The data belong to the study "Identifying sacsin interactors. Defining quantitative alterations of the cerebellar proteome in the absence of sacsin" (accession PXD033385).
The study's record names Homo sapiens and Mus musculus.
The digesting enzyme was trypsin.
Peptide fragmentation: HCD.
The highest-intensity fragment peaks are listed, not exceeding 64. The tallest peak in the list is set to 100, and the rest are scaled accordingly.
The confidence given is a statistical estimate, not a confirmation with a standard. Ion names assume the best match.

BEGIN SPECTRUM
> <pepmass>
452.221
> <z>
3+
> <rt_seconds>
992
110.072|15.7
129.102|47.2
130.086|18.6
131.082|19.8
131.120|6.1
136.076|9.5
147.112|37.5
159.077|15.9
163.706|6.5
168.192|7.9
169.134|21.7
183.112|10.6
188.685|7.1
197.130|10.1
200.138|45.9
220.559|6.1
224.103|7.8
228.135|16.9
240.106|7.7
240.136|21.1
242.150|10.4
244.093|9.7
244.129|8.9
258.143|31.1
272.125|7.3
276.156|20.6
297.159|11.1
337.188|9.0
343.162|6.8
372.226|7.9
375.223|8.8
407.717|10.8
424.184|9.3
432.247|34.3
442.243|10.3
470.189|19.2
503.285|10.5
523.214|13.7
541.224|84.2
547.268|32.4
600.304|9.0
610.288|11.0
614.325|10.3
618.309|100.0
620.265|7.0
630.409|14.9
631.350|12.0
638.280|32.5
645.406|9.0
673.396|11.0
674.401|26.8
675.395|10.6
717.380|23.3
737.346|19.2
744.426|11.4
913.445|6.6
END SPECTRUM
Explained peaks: 129.102 y(1)-H2O; 130.086 y(1)-NH3; 147.112 y(1); 169.134 internal PV-CO; 197.130 internal PV; 240.136 b(2); 244.093 internal ADG; 244.129 internal KD; 258.143 y(2)-H2O; 272.125 internal DGV; 276.156 y(2); 343.162 internal VADG; 375.223 y(3); 407.717 y(8)++; 432.247 y(4); 470.189 b(4); 523.214 b(5)-H2O; 541.224 b(5); 547.268 y(5); 600.304 y(6)-H2O; 618.309 y(6); 620.265 b(6)-H2O; 638.280 b(6); 717.380 y(7); 737.346 b(7)
Candidates:
#1 [Glu->pyro-Glu]-EKDDAPVADGVEK [medium]